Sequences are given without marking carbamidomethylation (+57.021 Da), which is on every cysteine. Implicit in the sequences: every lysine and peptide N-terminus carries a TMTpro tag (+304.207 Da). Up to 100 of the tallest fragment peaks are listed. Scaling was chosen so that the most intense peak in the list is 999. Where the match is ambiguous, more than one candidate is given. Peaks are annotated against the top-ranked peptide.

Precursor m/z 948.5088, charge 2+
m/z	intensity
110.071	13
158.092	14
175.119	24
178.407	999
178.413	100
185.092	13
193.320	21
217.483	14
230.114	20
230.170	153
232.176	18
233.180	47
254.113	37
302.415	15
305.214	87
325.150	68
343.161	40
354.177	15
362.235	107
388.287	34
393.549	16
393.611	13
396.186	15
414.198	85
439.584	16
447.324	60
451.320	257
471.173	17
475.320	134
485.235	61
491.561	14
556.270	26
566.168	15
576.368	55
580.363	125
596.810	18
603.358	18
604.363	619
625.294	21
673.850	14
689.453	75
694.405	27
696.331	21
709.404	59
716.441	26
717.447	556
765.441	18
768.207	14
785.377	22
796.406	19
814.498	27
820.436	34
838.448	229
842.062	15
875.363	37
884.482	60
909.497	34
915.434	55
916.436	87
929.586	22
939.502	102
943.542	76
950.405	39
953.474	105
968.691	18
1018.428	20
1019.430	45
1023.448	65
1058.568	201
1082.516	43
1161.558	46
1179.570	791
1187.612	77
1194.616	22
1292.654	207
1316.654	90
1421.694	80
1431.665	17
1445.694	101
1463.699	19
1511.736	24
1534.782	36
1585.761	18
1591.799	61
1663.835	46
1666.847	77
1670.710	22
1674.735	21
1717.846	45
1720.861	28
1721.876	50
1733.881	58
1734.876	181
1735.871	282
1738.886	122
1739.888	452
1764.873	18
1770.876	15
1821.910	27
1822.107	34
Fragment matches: y1 (451.320), y2 (580.363), y3 (709.404), y4 (838.448), y5 (953.474), y6 (1082.516), y7 (1179.570), y8 (1292.654), y9 (1421.694), y10 (1534.782), b1 (362.235), b2 (475.320), b3 (604.363), b4 (717.447), b5 (814.498), b6 (943.542), b7 (1058.568), b8 (1187.612), b9 (1316.654), b10 (1445.694), y4-H2O (820.436), y7-H2O (1161.558), a2 (447.324), a3 (576.368), a4 (689.453), precursor-H2O^2 (939.502), internal PEDE (471.173), tag ion (305.214)
Leading candidate: GLELPEDEEEK 0.99
Chemical formula: C70[13C]14H136N14[15N]4O30; Mass error: +0.5 ppm; Intensity explained: 51%; Cleavages seen: 10 of 10; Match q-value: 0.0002; Observed mass: 1895.003 Da; Cleavage: one end was not made by the enzyme; Residues whose order the peaks leave open: none

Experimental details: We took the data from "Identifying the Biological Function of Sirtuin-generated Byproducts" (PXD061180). Source species: Homo sapiens. The protein sample was treated with trypsin for digestion. The measurements used Orbitrap Fusion Lumos as the mass spectrometer and HCD for fragmentation.